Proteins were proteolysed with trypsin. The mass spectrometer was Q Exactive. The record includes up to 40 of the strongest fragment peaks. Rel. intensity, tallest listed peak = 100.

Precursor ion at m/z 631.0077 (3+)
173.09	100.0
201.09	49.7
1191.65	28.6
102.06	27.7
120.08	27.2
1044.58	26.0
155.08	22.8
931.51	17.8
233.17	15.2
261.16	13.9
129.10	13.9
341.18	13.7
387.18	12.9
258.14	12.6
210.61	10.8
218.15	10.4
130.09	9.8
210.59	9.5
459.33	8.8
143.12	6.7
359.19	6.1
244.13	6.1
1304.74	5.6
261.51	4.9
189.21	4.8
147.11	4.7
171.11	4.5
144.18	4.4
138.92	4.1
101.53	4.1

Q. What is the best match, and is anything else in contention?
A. AEESGIIFIDEIDKIAK (very strong)

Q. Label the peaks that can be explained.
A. y1 +K at 147.11; y2 +A at 218.15; y4 +KI at 459.33; y8 at 931.51; y9 +I at 1044.58; y10 +F at 1191.65; y11 +I at 1304.74; b2 +AE at 201.09; y1-H2O at 129.10; y1-NH3 at 130.09; a2 at 173.09; int(GI-CO) at 143.12; int(GI) at 171.11; int(IF-CO) at 233.17; int(DK) at 244.13; int(SGI) at 258.14; int(IF) at 261.16; Imm-E at 102.06; Imm-F at 120.08

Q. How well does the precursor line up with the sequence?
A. Error in ppm: +1.4 (calculated m/z 631.0068).

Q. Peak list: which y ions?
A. y1, y2, y4, y8, y9, y10 and y11.

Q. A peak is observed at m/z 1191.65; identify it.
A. It is y10 at m/z 1191.65: the last 10 residues (FIDEIDKIAK), charge 1+.

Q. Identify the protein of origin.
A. ATP-dependent protease ATPase subunit ClpY (clpY, P39778), residues 270 to 286.